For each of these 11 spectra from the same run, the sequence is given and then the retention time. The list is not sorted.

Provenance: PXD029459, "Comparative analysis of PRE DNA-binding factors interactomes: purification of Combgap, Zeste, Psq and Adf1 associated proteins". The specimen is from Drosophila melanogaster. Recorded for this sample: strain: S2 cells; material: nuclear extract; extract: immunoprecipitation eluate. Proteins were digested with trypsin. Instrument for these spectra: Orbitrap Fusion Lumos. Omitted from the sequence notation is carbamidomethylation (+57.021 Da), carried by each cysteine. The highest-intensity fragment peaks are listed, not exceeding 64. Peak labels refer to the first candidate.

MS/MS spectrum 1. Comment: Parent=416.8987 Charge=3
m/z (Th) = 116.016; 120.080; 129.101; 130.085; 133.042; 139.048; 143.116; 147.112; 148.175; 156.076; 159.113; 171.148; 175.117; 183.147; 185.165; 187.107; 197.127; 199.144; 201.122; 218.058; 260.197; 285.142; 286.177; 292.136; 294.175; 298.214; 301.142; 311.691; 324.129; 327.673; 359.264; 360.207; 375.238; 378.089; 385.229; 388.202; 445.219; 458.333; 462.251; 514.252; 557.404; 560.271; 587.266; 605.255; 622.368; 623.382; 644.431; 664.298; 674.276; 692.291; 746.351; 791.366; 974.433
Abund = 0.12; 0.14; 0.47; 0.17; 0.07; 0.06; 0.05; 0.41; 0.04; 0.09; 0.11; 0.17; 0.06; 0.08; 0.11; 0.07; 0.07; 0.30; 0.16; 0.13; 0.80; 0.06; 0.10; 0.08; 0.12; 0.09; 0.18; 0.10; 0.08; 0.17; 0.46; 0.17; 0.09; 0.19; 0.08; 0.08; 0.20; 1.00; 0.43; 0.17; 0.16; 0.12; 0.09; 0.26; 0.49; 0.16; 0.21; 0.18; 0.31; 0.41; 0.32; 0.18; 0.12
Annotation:
147.112: y1
260.197: y2
359.264: y3
458.333: y4
557.404: y5
644.431: y6
388.202: b3
445.219: b4
605.255: b5
692.291: b6
791.366: b7
129.101: y1-H2O
130.085: y1-NH3
674.276: b6-H2O
360.207: a3
159.113: internal SV-CO
171.148: internal VV-CO
187.107: internal SV
199.144: internal VV
218.058: internal CG
286.177: internal SVV
298.214: internal VVV
378.089: internal CGC
133.042: imm. C(cam)
Best candidate: KVCGCSVVVIK
P(correct): 99%
Not ruled out: none close
Retention time: 23.5 min

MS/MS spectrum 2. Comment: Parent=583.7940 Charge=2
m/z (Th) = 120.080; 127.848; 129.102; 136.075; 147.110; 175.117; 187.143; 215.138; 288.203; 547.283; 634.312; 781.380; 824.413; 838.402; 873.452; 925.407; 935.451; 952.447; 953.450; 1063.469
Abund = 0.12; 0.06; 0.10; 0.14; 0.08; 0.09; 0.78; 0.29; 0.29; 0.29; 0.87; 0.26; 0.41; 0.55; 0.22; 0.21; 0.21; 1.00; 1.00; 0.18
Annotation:
175.117: y1
288.203: y2
547.283: y5
634.312: y6
781.380: y7
838.402: y8
952.447: y9
215.138: b2
187.143: a2
120.080: imm. F
953.450: y9 M+1
Best candidate: LTNGFSGSDLR
P(correct): 99%
Not ruled out: none close
Retention time: 29.8 min

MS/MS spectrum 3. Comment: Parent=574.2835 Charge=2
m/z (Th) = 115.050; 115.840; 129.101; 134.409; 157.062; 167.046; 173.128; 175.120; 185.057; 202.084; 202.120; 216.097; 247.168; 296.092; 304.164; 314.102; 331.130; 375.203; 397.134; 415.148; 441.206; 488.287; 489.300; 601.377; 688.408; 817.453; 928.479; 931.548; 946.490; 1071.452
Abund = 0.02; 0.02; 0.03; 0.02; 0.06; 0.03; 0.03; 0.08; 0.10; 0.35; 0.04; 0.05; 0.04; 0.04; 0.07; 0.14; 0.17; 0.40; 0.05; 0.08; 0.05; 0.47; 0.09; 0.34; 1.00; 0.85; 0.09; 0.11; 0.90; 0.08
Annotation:
175.120: y1
304.164: y2
375.203: y3
488.287: y4
601.377: y5
688.408: y6
817.453: y7
946.490: y8
202.084: b2
331.130: b3
928.479: y8-H2O
185.057: b2-NH3
314.102: b3-NH3
Best candidate: SNEESLLAER
P(correct): 99%
Not ruled out: none close
Retention time: 29.3 min

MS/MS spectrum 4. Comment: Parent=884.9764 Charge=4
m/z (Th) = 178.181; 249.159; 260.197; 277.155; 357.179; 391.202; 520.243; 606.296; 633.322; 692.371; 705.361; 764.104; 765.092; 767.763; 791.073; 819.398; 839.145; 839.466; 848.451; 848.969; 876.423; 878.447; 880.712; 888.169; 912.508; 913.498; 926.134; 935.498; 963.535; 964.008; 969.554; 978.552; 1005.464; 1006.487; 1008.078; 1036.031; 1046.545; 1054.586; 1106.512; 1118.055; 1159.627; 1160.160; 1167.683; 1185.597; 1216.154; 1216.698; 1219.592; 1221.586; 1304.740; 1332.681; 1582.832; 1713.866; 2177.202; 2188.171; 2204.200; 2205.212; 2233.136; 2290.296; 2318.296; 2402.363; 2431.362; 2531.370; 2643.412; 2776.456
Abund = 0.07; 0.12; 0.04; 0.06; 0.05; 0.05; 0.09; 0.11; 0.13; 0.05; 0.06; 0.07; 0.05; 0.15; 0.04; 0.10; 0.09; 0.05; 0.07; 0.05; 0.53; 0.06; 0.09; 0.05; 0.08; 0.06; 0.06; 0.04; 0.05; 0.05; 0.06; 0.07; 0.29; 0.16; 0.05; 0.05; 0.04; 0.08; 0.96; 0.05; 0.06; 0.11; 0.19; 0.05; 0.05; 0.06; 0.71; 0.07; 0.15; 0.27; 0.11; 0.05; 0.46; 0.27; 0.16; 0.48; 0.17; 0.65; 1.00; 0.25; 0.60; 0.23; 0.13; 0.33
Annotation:
260.197: y2
606.296: y5
705.361: y6
819.398: y7
876.423: y8
1005.464: y9
1106.512: y10
1219.592: y11
1332.681: y12
1713.866: y16
2233.136: y20
1185.597: y21++
2776.456: y25
277.155: b2
391.202: b3
520.243: b4
633.322: b5
1054.586: b9
1167.683: b10
1304.740: b11
1582.832: b13
848.451: b14++
912.508: b15++
1046.545: b18++
2205.212: b19
2318.296: b20
1159.627: b20++
2431.362: b21
839.466: b14-H2O++
2188.171: b19-NH3
2643.412: b23-H2O
249.159: a2
2177.202: a19
2290.296: a20
880.712: parent-NH3++++
357.179: internal LNE
Best candidate: YLNEIKPPVIHYDLKPGNILLTEGNVCGEIK
P(correct): 99%
Not ruled out: none close
Retention time: 58.0 min

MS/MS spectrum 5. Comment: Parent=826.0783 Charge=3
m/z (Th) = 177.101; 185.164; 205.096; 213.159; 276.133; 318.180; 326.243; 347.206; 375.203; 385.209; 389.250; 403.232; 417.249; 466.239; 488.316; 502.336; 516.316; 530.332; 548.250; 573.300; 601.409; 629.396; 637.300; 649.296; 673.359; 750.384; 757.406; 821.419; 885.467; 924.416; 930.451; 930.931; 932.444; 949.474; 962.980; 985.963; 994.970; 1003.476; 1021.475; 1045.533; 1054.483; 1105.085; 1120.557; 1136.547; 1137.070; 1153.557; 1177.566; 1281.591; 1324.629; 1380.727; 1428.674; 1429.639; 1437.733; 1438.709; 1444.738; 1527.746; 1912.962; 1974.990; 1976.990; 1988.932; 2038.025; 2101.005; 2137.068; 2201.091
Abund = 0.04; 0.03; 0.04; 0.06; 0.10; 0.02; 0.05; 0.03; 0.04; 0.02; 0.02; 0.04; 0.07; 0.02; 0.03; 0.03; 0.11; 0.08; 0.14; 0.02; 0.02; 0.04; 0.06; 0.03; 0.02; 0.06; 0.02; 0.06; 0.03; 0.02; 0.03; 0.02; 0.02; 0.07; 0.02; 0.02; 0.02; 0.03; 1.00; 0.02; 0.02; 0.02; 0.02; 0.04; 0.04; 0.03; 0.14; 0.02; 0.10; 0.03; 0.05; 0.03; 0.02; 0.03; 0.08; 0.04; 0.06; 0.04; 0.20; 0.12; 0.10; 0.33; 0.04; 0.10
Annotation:
403.232: y3
637.300: y5
750.384: y6
821.419: y7
949.474: y8
1444.738: y13
930.451: y16++
1988.932: y17
994.970: y17++
2201.091: y19
1136.547: y20++
205.096: b2
276.133: b3
375.203: b4
1428.674: b13
1527.746: b14
573.300: y5-CH4SO
932.444: y8-NH3
466.239: y8-H2O++
985.963: y17-H2O++
2038.025: y18-CH4SO
177.101: a2
347.206: a4
318.180: internal FAV
Best candidate: GFAVIEYDHPVEAVQAISM(+15.99)LDR
P(correct): 99%
Not ruled out: none close
Likely interfering peptide: VIIFGVPGAFTPGCSK (2+), giving b2 213.159, b3 326.243, b5 530.332, y5 548.250, y6 649.296, y9 924.416, y10 1021.475, y12 1177.566, y13 1324.629
Retention time: 63.4 min

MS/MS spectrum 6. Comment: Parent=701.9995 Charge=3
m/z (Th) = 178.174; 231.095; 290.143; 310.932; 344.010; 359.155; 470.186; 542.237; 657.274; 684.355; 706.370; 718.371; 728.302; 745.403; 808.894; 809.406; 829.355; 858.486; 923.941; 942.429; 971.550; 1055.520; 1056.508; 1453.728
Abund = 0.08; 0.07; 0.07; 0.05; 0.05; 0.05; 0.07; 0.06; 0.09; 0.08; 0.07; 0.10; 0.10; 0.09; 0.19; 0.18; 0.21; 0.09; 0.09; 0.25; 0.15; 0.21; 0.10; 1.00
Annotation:
290.143: y2
542.237: y4
728.302: y6
829.355: y7
942.429: y8
1055.520: y9
1453.728: y13
808.894: y14++
923.941: y16++
359.155: b4
718.371: y13-H2O++
470.186: b5-H2O
Best candidate: GAETEYPSTLILTADHDDR
P(correct): 99%
Not ruled out: none close
Retention time: 48.3 min

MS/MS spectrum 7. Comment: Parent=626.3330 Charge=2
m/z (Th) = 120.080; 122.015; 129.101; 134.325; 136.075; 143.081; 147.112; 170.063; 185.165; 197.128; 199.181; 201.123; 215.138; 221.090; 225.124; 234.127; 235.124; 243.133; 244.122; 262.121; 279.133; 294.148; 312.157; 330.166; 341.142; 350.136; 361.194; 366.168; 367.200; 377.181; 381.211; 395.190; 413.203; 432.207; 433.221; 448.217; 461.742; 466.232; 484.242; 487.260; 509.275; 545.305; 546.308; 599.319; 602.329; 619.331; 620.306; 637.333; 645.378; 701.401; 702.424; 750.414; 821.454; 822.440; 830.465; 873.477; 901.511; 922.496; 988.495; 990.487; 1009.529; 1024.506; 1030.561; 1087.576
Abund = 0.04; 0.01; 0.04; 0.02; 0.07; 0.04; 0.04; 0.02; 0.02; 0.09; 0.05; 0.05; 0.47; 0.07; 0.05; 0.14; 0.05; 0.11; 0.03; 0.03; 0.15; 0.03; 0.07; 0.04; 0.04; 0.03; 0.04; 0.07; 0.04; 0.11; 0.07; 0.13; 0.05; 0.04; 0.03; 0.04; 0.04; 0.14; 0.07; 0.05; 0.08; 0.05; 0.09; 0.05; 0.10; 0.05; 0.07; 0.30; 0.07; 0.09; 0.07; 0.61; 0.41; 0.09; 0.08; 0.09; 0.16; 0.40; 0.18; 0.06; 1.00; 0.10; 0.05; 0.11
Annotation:
147.112: y1
381.211: y3
509.275: y4
637.333: y5
750.414: y6
821.454: y7
922.496: y8
1009.529: y9
243.133: b2
330.166: b3
129.101: y1-H2O
619.331: y5-H2O
620.306: y5-NH3
367.200: y6-NH3++
225.124: b2-H2O
312.157: b3-H2O
413.203: b4-H2O
484.242: b5-H2O
215.138: a2
201.123: internal LS
120.080: imm. F
Best candidate: ELSTALQQFSK
P(correct): 99%
Not ruled out: none close
Retention time: 44.1 min

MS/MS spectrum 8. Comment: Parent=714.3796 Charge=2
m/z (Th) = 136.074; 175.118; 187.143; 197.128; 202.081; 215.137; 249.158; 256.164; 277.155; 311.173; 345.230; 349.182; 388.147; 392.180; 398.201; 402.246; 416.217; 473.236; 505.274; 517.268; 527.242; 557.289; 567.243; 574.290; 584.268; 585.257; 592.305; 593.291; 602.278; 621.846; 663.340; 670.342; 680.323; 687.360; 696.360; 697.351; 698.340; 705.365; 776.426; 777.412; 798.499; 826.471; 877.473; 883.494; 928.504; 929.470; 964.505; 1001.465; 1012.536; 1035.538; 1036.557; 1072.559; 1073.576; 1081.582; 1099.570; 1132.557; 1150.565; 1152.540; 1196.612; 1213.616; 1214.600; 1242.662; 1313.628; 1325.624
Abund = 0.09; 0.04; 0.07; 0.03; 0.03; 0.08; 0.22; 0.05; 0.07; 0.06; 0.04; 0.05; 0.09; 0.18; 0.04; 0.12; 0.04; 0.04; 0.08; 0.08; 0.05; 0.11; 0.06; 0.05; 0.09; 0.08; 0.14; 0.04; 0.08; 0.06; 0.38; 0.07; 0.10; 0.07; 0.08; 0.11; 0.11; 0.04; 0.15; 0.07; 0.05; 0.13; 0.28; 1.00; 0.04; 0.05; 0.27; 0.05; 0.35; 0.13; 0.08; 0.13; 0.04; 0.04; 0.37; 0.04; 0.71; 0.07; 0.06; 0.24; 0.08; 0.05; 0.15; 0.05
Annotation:
175.118: y1
402.246: y3
517.268: y4
826.471: y7
883.494: y8
1012.536: y9
1099.570: y10
1213.616: y11
215.137: b2
416.217: b4
602.278: b6
696.360: y6-NH3
1081.582: y10-H2O
1196.612: y11-NH3
197.128: b2-H2O
311.173: b3-H2O
398.201: b4-H2O
527.242: b5-H2O
584.268: b6-H2O
585.257: b6-NH3
697.351: b7-H2O
698.340: b7-NH3
187.143: a2
705.365: parent-H2O++
202.081: internal NS
388.147: internal NSEG
Best candidate: LTNSEGIPVDNLR
P(correct): 99%
Not ruled out: none close
Retention time: 35.7 min

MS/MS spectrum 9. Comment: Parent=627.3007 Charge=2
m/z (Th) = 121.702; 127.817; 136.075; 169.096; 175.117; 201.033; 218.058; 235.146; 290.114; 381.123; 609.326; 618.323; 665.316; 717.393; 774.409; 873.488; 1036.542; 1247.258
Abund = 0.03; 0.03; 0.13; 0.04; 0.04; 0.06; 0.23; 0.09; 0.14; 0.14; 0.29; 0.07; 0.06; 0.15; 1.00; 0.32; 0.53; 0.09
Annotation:
175.117: y1
717.393: y6
774.409: y7
873.488: y8
1036.542: y9
218.058: b2
381.123: b3
136.075: imm. Y
Best candidate: GCYVGQELTAR
P(correct): 99%
Not ruled out: none close
Retention time: 29.0 min

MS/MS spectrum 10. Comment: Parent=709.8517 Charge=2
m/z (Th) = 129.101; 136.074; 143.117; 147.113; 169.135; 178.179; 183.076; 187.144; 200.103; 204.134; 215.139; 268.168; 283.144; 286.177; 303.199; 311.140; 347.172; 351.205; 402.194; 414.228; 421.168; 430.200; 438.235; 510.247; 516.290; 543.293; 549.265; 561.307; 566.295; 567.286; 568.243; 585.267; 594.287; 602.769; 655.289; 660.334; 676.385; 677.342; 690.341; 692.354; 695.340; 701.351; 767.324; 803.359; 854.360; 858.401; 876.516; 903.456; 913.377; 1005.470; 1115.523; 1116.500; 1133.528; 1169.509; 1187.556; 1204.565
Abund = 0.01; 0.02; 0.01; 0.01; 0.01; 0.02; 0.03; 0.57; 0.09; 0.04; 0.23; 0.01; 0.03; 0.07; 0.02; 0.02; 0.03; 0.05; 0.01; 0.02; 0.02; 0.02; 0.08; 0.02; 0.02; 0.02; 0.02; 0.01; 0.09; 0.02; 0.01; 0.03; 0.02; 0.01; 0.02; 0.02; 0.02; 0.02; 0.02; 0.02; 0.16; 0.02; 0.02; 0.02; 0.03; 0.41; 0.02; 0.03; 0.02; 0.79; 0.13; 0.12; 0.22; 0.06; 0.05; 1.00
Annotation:
147.113: y1
204.134: y2
351.205: y3
438.235: y4
566.295: y5
695.340: y6
858.401: y7
1005.470: y8
1133.528: y9
1204.565: y10
215.139: b2
286.177: b3
561.307: b5
129.101: y1-H2O
549.265: y5-NH3
1115.523: y9-H2O
1116.500: y9-NH3
1187.556: y10-NH3
268.168: b3-H2O
543.293: b5-H2O
187.144: a2
200.103: internal AQ
283.144: internal FY-CO
311.140: internal FY
347.172: internal AQF
568.243: internal QFYE
136.074: imm. Y
Best candidate: TIAQFYEQSFGK
P(correct): 99%
Not ruled out: none close
Retention time: 54.5 min

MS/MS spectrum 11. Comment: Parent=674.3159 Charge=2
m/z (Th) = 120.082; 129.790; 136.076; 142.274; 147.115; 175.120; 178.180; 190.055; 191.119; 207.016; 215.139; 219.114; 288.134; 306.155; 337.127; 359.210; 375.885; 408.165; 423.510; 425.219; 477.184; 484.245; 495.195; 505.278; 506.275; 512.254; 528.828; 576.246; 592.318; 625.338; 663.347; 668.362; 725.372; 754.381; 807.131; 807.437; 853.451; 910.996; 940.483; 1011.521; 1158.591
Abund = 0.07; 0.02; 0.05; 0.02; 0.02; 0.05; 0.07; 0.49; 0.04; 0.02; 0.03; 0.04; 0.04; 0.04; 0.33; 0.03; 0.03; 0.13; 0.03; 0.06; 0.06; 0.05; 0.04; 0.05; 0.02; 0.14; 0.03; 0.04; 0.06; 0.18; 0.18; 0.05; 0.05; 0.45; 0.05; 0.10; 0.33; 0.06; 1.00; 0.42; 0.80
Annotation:
175.120: y1
425.219: y3
512.254: y4
625.338: y5
754.381: y6
853.451: y7
940.483: y8
1011.521: y9
1158.591: y10
190.055: b1
337.127: b2
408.165: b3
495.195: b4
477.184: b4-H2O
191.119: internal FA-CO
219.114: internal FA
120.082: imm. F
136.076: imm. Y
Best candidate: (+42.01)-M(+15.99)FASVELSSYR
P(correct): 99%
Not ruled out: none close
Retention time: 57.2 min